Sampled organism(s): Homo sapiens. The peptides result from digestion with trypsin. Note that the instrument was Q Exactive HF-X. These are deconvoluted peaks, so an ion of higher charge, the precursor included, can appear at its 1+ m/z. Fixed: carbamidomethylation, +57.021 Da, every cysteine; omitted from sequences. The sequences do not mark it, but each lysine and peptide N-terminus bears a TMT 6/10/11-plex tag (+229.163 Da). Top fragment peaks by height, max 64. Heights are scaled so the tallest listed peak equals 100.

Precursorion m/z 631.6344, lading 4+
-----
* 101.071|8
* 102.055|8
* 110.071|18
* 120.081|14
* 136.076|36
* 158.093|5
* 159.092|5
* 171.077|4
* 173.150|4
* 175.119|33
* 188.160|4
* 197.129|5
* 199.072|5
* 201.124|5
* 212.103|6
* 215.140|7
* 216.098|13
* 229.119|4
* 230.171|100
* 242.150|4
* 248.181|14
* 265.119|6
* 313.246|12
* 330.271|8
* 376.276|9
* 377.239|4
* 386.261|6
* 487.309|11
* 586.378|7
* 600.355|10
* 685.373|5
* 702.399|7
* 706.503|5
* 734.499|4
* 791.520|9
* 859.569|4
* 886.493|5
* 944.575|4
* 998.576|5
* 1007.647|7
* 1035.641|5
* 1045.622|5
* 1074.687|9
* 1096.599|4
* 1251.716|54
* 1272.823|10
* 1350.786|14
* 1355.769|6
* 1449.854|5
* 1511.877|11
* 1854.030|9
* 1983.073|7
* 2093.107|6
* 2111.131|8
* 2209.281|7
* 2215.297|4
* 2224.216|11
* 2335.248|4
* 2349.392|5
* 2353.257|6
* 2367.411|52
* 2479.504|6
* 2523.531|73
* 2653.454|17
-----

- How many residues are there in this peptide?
  Length: 16 residues.

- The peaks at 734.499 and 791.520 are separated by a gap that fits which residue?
  The match is glycine (G): gap 57.021, residue mass 57.021.

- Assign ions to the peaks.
  120.081 -> imm(F), 158.093 -> y1-NH3+, 175.119 -> y1+, 230.171 -> whole tag, 377.239 -> b1+, 706.503 -> a2+, 734.499 -> b2+, 791.520 -> b3+, 1007.647 -> a5+, 1035.641 -> b5+, 1074.687 -> y7+, 1251.716 -> b7+, 1272.823 -> y9+, 1350.786 -> b8+, 1449.854 -> b9+, 2523.531 -> p+

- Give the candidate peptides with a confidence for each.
  FKGPFTDVVTTNLKLR
Confidence: high, 99%

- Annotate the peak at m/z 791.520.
  m/z 791.520 corresponds to b3+, i.e. the first 3 residues (FKG), charge 1+.